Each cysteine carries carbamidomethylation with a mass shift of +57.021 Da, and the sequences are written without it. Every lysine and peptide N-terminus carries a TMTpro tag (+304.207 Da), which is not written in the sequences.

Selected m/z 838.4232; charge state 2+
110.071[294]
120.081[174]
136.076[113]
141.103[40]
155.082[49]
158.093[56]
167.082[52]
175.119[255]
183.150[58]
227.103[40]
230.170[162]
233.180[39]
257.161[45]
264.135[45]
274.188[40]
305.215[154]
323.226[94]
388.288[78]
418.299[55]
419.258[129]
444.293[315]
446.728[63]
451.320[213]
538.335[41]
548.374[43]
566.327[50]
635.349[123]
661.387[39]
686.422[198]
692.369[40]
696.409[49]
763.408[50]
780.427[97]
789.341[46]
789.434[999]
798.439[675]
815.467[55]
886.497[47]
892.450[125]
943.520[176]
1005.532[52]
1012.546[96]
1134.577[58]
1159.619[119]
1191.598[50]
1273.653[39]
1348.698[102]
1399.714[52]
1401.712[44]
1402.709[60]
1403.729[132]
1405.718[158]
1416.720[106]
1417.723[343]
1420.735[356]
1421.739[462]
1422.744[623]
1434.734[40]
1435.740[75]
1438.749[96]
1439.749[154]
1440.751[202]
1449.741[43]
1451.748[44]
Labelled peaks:
m/z 175.119: y1
m/z 274.188: y2
m/z 444.293: y4
m/z 686.422: y6
m/z 815.467: y7
m/z 886.497: y8
m/z 943.520: y9
m/z 419.258: b1
m/z 566.327: b2
m/z 158.093: y1-NH3
m/z 257.161: y2-NH3
m/z 798.439: y7-NH3
m/z 1012.546: y10-H3PO4
m/z 1159.619: y11-H3PO4
m/z 635.349: b3-H3PO4
m/z 692.369: b4-H3PO4
m/z 763.408: b5-H3PO4
m/z 892.450: b6-H3PO4
m/z 1005.532: b7-H3PO4
m/z 1134.577: b8-H3PO4
m/z 1191.598: b9-H3PO4
m/z 538.335: a2
m/z 789.434: parent-H3PO4 2+
m/z 120.081: imm(F)
m/z 305.215: cleaved tag
Best match: NFS(ph)GAELEGLVR, probability 0.99
Modifications: phosphorylation on S3; Elemental formula: C64[13C]7H116N17[15N]2O25P; Calculated mass: 1674.8303 Da; Error: +0.9 ppm; Matched intensity: 46%; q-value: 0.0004; Source protein: Vesicle-fusing ATPase (NSF, P46459); Residues: 435-446; Measured neutral mass: 1674.832 Da; Order taken from the database: L7-E8, G9-L10

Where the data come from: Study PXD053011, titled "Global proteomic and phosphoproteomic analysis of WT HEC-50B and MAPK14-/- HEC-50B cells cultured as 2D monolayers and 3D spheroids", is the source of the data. Source species: Homo sapiens. The sample: strain: HEC-50B; material: cells; time: 12 days culture; extract: phosphopeptides (Fe-NTA enrichment); mixed conditions: wild type and MAPK14 knockout, 2D monolayer and 3D spheroid; fraction: 2. The peptides result from digestion with trypsin. Mass spectrometer Orbitrap Exploris 480, fragmentation HCD.